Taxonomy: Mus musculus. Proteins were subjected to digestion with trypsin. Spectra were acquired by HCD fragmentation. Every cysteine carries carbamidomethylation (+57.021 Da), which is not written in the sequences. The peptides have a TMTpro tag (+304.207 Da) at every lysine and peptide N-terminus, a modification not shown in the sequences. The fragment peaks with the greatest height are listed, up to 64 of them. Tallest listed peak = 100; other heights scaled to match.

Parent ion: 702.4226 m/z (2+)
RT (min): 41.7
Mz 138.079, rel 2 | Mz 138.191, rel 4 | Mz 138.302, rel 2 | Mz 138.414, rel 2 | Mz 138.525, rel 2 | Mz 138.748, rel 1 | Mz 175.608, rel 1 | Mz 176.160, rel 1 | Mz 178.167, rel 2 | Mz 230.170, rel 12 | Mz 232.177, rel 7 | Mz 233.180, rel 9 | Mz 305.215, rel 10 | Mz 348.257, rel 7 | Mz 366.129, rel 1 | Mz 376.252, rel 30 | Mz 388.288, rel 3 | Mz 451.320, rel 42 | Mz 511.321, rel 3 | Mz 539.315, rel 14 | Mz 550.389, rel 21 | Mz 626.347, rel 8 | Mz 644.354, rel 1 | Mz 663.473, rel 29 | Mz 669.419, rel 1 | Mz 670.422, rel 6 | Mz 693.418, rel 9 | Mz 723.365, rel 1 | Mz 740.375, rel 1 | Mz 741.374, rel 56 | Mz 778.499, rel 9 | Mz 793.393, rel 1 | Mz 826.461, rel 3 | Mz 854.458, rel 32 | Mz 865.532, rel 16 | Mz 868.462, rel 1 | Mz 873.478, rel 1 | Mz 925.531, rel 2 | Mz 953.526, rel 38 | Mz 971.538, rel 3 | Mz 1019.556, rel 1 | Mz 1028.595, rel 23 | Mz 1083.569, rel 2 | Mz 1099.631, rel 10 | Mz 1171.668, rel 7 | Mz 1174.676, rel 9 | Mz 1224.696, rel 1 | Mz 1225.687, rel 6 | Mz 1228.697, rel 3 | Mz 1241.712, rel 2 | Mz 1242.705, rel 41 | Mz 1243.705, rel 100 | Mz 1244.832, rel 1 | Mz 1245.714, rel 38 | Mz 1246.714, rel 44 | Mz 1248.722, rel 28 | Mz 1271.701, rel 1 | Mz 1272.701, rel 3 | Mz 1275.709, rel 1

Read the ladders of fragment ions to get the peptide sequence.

The neutral mass of the precursor (m/z 702.4226, 2+) is 1402.831 Da.

In the y series, reading runs from the C-terminus and begins at water plus a proton (19.018):
y1 451.320: +432.302 = K(+304.21)
y2 550.389: +99.069 = V
y3 663.473: +113.084 = L/I
y4 778.499: +115.026 = D
y5 865.532: +87.033 = S
y6 1028.595: +163.063 = Y
How far from the last y ion to MH+? 375.24 = A with the terminal +304.21

From the N-terminus, the b series, with one proton (1.007) as its origin:
b1 376.252: +375.245 = A with the terminal +304.21
b2 539.315: +163.063 = Y
b3 626.347: +87.032 = S
b4 741.374: +115.027 = D
b5 854.458: +113.084 = L/I
b6 953.526: +99.068 = V
Taking water and the last b ion from MH+ leaves 432.30 = K(+304.21)

Result: AYSDIVK, 1402.832 Da (calculated). Note that the steps do not separate L from I.

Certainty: high
Fragment matches: 305.22 = cleaved tag | 348.26 = a1 | 366.13 = YSD internal | 376.25 = b1 | 451.32 = y1 | 511.32 = a2 | 539.32 = b2 | 550.39 = y2 | 626.35 = b3 | 663.47 = y3 | 693.42 = prec-H2O(2+) | 723.37 = b4-H2O | 741.37 = b4 | 778.50 = y4 | 826.46 = a5 | 854.46 = b5 | 865.53 = y5 | 925.53 = a6 | 953.53 = b6 | 1028.60 = y6